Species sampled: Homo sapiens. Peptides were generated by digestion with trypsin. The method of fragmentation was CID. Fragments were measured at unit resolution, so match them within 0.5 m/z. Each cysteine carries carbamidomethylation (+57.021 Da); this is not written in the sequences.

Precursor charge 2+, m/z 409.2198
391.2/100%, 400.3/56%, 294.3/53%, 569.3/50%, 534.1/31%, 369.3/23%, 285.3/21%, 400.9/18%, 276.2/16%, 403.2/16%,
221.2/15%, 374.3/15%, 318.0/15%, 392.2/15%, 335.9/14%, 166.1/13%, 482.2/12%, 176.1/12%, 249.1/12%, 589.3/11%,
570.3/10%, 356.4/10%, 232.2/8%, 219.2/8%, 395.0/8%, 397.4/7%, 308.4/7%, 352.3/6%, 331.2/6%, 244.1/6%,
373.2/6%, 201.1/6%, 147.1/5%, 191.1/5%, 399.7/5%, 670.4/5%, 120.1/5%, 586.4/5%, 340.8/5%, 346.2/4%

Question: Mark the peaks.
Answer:
232.2	y2
369.3	y3
482.2	y4
569.3	y5
285.3	y5^2+
670.4	y6
335.9	y6^2+
249.1	b2
586.4	b5
352.3	y3-17
318.0	b3-18
221.2	a2
308.4	a3
400.3	parent-18^2+
570.3	y5 13C

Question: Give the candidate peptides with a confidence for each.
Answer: FTSIHGR
Estimated probability: 98%

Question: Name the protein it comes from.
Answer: Complement C1r subcomponent-like protein (C1RL, Q9NZP8), residues 261 to 267.

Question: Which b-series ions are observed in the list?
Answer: b2 and b5.